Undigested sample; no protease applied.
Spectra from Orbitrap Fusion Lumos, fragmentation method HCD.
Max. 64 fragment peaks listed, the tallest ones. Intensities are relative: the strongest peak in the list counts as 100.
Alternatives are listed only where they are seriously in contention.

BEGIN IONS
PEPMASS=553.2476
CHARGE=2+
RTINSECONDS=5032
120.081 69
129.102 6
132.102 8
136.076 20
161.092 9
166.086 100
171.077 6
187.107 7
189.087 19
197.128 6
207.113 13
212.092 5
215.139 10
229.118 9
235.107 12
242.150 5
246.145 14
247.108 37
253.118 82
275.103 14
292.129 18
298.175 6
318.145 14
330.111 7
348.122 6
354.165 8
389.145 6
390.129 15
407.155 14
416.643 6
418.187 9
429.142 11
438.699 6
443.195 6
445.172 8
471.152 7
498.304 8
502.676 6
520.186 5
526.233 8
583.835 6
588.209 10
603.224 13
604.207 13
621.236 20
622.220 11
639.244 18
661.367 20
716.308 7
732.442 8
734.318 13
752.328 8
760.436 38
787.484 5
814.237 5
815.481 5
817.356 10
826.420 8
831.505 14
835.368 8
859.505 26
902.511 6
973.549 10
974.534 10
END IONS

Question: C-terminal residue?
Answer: Phenylalanine [F].

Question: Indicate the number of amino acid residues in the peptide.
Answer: Residue count: 9.

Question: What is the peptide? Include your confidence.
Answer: QYDMTLTSF, probability 0.99

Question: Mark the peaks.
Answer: y1 166.086, y2 253.118, F immonium 120.081, b5-H2O 621.236, Y immonium 136.076, internal TS 189.087, b2 292.129, b5 639.244, b3-NH3 390.129, b2-NH3 275.103, b3 407.155, b6-H2O 734.318, y2-H2O 235.107, b5-NH3 622.220, internal TL 215.139, internal TS-CO 161.092, y3 354.165, b6 752.328, b7-H2O 835.368, internal DMT-H2O 330.111, internal DMT 348.122, b3-H2O 389.145, internal TS-H2O 171.077, internal TL-H2O 197.128, b4-H2O 520.186

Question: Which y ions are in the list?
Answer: y1, y2 and y3.

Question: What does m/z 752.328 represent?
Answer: It is b6 at m/z 752.328: the first 6 residues (QYDMTL), charge 1+.